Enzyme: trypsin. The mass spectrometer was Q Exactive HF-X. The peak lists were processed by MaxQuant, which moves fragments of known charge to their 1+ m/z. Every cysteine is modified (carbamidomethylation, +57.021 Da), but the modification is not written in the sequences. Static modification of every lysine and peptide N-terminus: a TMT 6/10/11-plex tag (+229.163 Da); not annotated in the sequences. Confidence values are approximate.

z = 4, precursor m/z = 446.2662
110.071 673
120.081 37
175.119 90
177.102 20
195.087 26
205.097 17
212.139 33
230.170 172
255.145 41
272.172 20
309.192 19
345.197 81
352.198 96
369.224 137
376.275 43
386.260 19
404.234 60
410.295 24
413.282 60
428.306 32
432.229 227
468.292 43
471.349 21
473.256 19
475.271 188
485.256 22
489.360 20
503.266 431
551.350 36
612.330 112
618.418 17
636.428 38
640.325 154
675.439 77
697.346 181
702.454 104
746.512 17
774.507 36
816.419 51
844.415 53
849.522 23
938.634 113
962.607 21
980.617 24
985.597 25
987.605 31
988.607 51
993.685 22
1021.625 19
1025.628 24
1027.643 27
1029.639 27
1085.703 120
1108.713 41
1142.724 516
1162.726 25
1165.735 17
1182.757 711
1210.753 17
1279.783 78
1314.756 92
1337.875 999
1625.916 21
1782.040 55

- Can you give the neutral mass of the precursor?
  1781.036 Da, which is the difference m/z − 1.00728 multiplied by 4.

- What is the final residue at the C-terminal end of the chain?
  Arginine, symbol R.

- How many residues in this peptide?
  Residues: 12.

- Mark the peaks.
  y1 +R 175.119 | y2 +P 272.172 | y3 +P 369.224 | y4 +V 468.292 | y5++ +K 413.282 | y6 +L 938.634 | y7 +F 1085.703 | y8 +G 1142.724 | y9 +H 1279.783 | b1 +D 345.197 | b2 +S 432.229 | b3 +A 503.266 | b4 +H 640.325 | b5 +G 697.346 | b6 +F 844.415 | b8 +LK 1314.756 | y2-NH3 255.145 | y3-NH3 352.198 | b3-H2O 485.256 | a2 404.234 | a3 475.271 | a4 612.330 | a6 816.419 | p 1782.040 | internal-GF-CO 177.102 | internal-HG 195.087 | internal-GF 205.097 | internal-LK 471.349 | internal-FLK 618.418 | internal-GFLK 675.439 | imm. H 110.071 | imm. F 120.081 | tag ion 230.170

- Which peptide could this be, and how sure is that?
  #1 DSAHGFLKVPPR (99%)

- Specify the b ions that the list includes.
  b1, b2, b3, b4, b5, b6 and b8.

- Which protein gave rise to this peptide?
  Serotransferrin (TF, P02787), residues 316 to 327.

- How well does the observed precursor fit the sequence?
  Taking 446.2661 as the calculated m/z, the error equals +0.2 ppm.

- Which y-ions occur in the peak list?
  y1, y2, y3, y4, y5, y6, y7, y8 and y9.